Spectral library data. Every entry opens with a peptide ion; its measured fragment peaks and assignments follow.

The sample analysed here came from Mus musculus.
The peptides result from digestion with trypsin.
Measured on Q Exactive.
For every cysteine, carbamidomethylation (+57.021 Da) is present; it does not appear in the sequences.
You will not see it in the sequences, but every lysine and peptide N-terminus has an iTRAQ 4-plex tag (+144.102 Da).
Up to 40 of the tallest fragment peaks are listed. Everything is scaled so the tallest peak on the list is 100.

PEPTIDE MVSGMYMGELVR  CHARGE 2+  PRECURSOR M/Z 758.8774
mz: 104.053, height: 13, annotation: immonium M
mz: 110.071, height: 49
mz: 120.081, height: 29
mz: 133.043, height: 14
mz: 136.076, height: 35, annotation: immonium Y
mz: 145.108, height: 49, annotation: cleaved tag
mz: 158.092, height: 14, annotation: y1-NH3
mz: 175.119, height: 100, annotation: y1
mz: 187.108, height: 13
mz: 201.124, height: 13
mz: 235.107, height: 14
mz: 248.154, height: 19, annotation: a1
mz: 253.165, height: 15
mz: 276.150, height: 36, annotation: b1
mz: 281.051, height: 17
mz: 291.215, height: 18
mz: 299.061, height: 22
mz: 319.672, height: 32
mz: 387.271, height: 16, annotation: y3
mz: 411.210, height: 52
mz: 472.288, height: 14
mz: 512.283, height: 14
mz: 519.270, height: 14, annotation: b4
mz: 524.295, height: 25
mz: 529.309, height: 42
mz: 542.755, height: 13
mz: 573.338, height: 13, annotation: y5
mz: 600.346, height: 49
mz: 638.337, height: 37
mz: 650.311, height: 17, annotation: b5
mz: 654.393, height: 14
mz: 713.431, height: 37
mz: 739.482, height: 15
mz: 828.455, height: 14
mz: 1055.502, height: 21, annotation: y9
mz: 1091.565, height: 12
mz: 1124.576, height: 12
mz: 1142.532, height: 54, annotation: y10
mz: 1241.603, height: 40, annotation: y11
mz: 1372.640, height: 59
ID confidence: high

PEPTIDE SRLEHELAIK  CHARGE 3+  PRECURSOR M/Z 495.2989
mz: 110.071, height: 38, annotation: immonium H
mz: 145.109, height: 17, annotation: cleaved tag
mz: 163.119, height: 6
mz: 175.119, height: 12
mz: 215.139, height: 6
mz: 266.670, height: 21
mz: 291.215, height: 100, annotation: y1
mz: 301.691, height: 12
mz: 315.688, height: 23, annotation: b4++
mz: 323.212, height: 6
mz: 359.240, height: 7
mz: 361.707, height: 8
mz: 370.220, height: 71
mz: 375.704, height: 12, annotation: b5-NH3++
mz: 384.218, height: 56, annotation: b5++
mz: 388.242, height: 7, annotation: b2
mz: 404.299, height: 44, annotation: y2
mz: 426.745, height: 6
mz: 434.742, height: 28
mz: 440.226, height: 10, annotation: b6-NH3++
mz: 448.739, height: 60, annotation: b6++
mz: 474.267, height: 7
mz: 475.336, height: 53, annotation: y3
mz: 484.300, height: 7, annotation: b3-NH3
mz: 491.290, height: 7
mz: 505.281, height: 18, annotation: b7++
mz: 540.800, height: 7, annotation: b8++
mz: 588.421, height: 28, annotation: y4
mz: 602.375, height: 10, annotation: a4
mz: 613.343, height: 19, annotation: b4-NH3
mz: 630.370, height: 27, annotation: b4
mz: 670.396, height: 7
mz: 708.380, height: 11
mz: 717.465, height: 8, annotation: y5
mz: 739.435, height: 7, annotation: a5
mz: 767.429, height: 13, annotation: b5
mz: 844.467, height: 11
mz: 845.532, height: 8
mz: 846.515, height: 10
mz: 896.472, height: 9, annotation: b6
ID confidence: high

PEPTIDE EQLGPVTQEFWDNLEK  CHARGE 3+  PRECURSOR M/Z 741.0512
mz: 120.081, height: 27, annotation: immonium F
mz: 136.076, height: 21
mz: 145.109, height: 45, annotation: cleaved tag
mz: 159.092, height: 27, annotation: immonium W
mz: 175.119, height: 46
mz: 218.160, height: 23
mz: 230.113, height: 12
mz: 244.177, height: 12
mz: 246.157, height: 20, annotation: a1
mz: 272.135, height: 16
mz: 291.215, height: 38, annotation: y1
mz: 375.200, height: 17
mz: 385.219, height: 12
mz: 402.210, height: 23, annotation: b2
mz: 402.246, height: 22, annotation: y2-H2O
mz: 420.258, height: 17, annotation: y2
mz: 458.273, height: 50
mz: 490.227, height: 93
mz: 515.294, height: 22, annotation: b3
mz: 515.332, height: 11, annotation: y3-H2O
mz: 571.357, height: 24
mz: 572.316, height: 52, annotation: b4
mz: 625.296, height: 14
mz: 628.416, height: 11
mz: 647.387, height: 18, annotation: y4
mz: 653.290, height: 35
mz: 702.398, height: 13
mz: 715.446, height: 44
mz: 762.412, height: 20, annotation: y5
mz: 766.374, height: 19
mz: 768.438, height: 20, annotation: b6
mz: 773.437, height: 13
mz: 828.530, height: 39
mz: 835.395, height: 26
mz: 853.406, height: 16
mz: 948.483, height: 28, annotation: y6
mz: 991.593, height: 84
mz: 1106.621, height: 32
mz: 1235.662, height: 40
mz: 1336.710, height: 100
ID confidence: high